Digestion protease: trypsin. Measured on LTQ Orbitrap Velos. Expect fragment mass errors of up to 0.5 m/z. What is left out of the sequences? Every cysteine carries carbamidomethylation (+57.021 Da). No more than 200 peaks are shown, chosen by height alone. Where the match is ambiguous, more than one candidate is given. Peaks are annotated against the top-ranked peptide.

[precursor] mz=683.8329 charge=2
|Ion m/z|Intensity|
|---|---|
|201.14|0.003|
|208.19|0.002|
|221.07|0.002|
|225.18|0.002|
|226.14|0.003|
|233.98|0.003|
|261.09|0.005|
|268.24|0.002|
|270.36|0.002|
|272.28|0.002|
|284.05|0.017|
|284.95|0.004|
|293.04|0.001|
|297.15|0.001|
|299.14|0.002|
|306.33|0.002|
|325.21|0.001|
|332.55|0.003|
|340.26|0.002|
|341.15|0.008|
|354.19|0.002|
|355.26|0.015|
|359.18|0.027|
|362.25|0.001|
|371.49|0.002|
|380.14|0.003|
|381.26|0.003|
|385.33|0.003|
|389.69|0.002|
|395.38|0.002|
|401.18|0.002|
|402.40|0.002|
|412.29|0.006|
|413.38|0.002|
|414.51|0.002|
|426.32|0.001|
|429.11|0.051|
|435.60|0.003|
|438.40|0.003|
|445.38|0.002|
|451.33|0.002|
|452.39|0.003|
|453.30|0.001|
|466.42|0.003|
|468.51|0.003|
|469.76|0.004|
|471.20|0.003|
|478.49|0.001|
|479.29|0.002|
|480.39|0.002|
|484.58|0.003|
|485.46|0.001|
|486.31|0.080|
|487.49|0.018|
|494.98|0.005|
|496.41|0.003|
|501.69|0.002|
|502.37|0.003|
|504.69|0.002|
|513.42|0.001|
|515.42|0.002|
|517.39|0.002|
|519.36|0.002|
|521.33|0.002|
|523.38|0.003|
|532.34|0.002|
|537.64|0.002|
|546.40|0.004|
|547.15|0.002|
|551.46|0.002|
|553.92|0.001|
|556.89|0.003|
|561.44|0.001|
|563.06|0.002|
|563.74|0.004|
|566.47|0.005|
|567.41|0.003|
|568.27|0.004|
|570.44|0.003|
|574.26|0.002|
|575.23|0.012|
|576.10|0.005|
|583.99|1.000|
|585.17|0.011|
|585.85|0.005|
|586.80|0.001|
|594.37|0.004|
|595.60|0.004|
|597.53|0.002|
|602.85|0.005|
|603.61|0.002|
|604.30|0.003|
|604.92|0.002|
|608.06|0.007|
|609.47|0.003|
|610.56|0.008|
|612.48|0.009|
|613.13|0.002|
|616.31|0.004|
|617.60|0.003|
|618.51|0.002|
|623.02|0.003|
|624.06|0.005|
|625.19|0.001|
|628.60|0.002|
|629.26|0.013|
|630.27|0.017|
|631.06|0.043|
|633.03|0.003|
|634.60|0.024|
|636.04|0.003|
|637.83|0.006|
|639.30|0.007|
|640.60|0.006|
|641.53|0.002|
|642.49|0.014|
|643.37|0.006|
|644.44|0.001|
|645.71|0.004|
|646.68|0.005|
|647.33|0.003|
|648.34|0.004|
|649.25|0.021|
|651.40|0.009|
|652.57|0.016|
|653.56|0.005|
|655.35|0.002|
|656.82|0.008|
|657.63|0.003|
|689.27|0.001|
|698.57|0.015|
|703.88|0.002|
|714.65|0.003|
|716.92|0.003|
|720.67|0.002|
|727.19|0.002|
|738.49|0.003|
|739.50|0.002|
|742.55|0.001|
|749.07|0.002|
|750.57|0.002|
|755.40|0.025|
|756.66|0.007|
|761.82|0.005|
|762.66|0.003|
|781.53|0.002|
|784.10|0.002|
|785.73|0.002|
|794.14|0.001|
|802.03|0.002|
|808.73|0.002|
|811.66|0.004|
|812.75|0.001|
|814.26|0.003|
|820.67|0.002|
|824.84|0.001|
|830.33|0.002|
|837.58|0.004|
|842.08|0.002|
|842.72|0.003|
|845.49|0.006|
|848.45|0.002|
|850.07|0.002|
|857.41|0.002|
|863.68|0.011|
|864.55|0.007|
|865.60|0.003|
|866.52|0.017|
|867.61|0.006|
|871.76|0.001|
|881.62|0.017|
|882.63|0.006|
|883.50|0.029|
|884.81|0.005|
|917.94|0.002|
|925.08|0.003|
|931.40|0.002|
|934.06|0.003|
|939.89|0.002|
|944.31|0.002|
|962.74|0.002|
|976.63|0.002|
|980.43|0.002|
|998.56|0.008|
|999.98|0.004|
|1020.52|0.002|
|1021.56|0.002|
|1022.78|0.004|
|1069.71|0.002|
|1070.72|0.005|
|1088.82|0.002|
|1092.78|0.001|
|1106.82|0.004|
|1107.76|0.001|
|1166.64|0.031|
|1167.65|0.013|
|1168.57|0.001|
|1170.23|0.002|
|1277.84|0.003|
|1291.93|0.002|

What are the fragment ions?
{"486.31": "y4+", "755.40": "y7+", "883.50": "y8+", "1166.64": "y11+", "583.99": "y11++", "634.60": "y12++", "487.49": "y4+ M+1", "1167.65": "y11+ M+1"}

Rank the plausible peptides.
VTPADQGPDPQNK, 0.99